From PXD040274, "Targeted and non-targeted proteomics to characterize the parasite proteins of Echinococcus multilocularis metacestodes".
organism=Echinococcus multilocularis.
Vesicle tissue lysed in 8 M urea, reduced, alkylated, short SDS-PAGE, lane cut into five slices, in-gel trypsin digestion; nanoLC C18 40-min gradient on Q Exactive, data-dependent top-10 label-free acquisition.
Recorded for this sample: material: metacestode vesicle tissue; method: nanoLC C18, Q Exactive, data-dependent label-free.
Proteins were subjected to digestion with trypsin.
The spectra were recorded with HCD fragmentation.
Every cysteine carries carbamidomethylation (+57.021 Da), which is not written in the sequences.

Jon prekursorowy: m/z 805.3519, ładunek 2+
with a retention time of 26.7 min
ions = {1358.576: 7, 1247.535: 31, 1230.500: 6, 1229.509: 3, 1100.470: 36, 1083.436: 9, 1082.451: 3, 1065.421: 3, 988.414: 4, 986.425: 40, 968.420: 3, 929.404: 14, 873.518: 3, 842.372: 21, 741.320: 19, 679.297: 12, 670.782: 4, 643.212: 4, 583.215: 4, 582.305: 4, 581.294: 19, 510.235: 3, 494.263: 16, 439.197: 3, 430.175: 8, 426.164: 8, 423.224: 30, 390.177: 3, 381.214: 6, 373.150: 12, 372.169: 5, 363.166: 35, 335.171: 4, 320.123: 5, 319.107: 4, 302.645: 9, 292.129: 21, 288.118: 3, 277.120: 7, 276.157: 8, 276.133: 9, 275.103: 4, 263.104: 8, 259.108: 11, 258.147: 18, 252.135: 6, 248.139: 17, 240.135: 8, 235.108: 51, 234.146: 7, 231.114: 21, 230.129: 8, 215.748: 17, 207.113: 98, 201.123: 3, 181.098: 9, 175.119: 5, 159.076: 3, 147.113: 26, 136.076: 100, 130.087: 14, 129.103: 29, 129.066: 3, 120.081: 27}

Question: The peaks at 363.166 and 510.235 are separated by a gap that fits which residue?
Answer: Spacing 147.069 -> phenylalanine (F), residue mass 147.068.

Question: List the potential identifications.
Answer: AYQFNGSTCSAFEK 99%

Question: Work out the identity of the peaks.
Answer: 120.08 is Imm-F | 129.10 is y1-H2O | 130.09 is y1-NH3 | 136.08 is Imm-Y | 147.11 is y1 | 159.08 is internal SA | 207.11 is a2 | 235.11 is b2 | 248.14 is internal QF-CO | 258.15 is y2-H2O | 259.11 is internal FE-H2O | 276.13 is internal QF | 276.16 is y2 | 277.12 is internal FE | 292.13 is internal YQ | 319.11 is internal CSA | 335.17 is a3 | 363.17 is b3 | 390.18 is internal QFN | 423.22 is y3 | 439.20 is internal YQF | 494.26 is y4 | 510.24 is b4 | 581.29 is y5 | 679.30 is y12-H2O²⁺ | 741.32 is y6 | 842.37 is y7 | 929.40 is y8 | 968.42 is y9-H2O | 986.43 is y9 | 1082.45 is y10-H2O | 1083.44 is y10-NH3 | 1100.47 is y10 | 1230.50 is y11-NH3 | 1247.54 is y11 | 1358.58 is y12-NH3

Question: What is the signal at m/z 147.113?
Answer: At m/z 147.113: y1, corresponding to the last residue (K), charge 1+.

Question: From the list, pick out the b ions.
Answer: b2, b3 and b4.